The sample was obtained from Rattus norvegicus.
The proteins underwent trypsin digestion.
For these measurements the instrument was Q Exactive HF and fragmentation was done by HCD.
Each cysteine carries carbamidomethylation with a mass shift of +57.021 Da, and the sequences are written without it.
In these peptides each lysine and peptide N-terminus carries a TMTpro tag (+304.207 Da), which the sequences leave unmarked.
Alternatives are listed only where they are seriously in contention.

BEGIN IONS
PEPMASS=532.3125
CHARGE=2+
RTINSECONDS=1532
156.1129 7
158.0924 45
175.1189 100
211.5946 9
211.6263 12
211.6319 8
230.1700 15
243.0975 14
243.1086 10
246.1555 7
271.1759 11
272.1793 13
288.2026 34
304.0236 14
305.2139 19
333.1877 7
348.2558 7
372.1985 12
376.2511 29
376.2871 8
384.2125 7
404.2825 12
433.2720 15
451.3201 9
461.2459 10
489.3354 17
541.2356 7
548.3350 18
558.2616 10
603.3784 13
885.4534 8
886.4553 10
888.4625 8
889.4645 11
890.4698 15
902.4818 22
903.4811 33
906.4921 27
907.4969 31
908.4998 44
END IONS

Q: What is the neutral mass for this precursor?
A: A neutral mass of 1062.610 Da follows from (m/z − 1.00728) × 2.

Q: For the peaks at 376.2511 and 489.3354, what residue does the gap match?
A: The gap equals 113.0843 and corresponds to leucine or isoleucine (L/I), which has a residue mass of 113.0841.

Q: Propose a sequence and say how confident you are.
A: {"ALNQGTR": "almost certain, 98%"}

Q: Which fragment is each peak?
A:
y1-NH3: 158.09
y1: 175.12
cleaved tag: 305.21
y3: 333.19
a1: 348.26
b1: 376.25
y4: 461.25
b2: 489.34
y5-NH3: 558.26
b3: 603.38

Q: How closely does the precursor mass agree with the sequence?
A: Calculated m/z: 532.3126; error: -0.2 ppm.

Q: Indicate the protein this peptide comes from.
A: CDP-diacylglycerol--inositol 3-phosphatidyltransferase (Cdipt, P70500), residues 56 to 62.

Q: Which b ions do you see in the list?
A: b1, b2 and b3.